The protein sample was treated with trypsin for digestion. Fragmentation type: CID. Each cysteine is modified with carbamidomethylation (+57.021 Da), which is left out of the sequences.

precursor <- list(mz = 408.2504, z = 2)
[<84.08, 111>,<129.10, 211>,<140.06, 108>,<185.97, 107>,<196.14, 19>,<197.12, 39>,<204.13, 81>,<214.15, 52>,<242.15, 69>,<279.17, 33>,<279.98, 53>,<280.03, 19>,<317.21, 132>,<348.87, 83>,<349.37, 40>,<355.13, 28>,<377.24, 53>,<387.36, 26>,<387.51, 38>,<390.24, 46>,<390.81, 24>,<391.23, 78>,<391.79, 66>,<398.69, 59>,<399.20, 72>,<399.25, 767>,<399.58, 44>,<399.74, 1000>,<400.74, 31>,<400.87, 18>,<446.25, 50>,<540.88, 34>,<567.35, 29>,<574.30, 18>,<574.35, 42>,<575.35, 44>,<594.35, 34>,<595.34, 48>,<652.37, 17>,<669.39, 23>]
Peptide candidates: {"QIKELGK": "secure"}
PTMs: none
Formula: C36H66N10O11
Mass error: -6.1 ppm
Neutral mass: 814.486 Da
Order not fixed by the main ion series: Q1-I2
Peak assignments: 204.13: y2 | 317.21: y3 | 446.25: y4 | 574.35: y5 | 242.15: b2 | 669.39: b6 | 129.10: y1-H2O | 279.17: y5-NH3^2+ | 594.35: b5-H2O | 595.34: b5-NH3 | 652.37: b6-NH3 | 214.15: a2 | 399.25: precursor-H2O^2+ | 399.74: precursor-NH3^2+ | 84.08: immonium K-NH3